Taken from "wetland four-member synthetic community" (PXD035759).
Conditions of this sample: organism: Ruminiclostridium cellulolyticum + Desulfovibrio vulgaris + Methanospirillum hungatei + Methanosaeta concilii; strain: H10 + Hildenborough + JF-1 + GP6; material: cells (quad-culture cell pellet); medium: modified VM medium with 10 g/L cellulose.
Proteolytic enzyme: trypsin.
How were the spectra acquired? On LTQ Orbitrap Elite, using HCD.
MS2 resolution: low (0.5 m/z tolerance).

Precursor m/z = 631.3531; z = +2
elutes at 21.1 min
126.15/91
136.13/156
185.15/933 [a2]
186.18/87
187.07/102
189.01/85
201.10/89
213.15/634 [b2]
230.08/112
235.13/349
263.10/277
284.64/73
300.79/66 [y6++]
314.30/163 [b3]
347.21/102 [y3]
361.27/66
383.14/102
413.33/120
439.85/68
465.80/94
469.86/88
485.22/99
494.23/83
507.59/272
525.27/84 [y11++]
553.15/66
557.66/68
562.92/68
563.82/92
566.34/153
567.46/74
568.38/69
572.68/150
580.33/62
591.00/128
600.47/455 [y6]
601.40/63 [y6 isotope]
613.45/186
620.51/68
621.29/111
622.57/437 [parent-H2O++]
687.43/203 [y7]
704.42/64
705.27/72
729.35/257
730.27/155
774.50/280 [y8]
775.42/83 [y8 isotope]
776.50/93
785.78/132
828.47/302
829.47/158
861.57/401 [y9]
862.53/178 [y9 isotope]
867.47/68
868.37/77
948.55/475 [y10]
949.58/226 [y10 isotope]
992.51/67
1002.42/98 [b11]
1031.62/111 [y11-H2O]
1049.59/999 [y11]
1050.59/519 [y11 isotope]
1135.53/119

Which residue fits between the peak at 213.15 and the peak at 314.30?
The gap is 101.15, which matches threonine (T), residue mass 101.05.

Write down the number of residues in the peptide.
A total of 13 residues.

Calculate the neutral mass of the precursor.
1260.692 Da [(m/z − 1.00728) × 2].

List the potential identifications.
VLTSSSSPGVSLK, probability 99%

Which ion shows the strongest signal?
That's y11 at m/z 1049.59, in other words the last 11 residues (TSSSSPGVSLK), charge 1+.

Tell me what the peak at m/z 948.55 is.
At m/z 948.55: y10, corresponding to the last 10 residues (SSSSPGVSLK), charge 1+.

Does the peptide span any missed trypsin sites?
No site was missed.

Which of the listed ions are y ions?
y3, y6, y7, y8, y9, y10 and y11.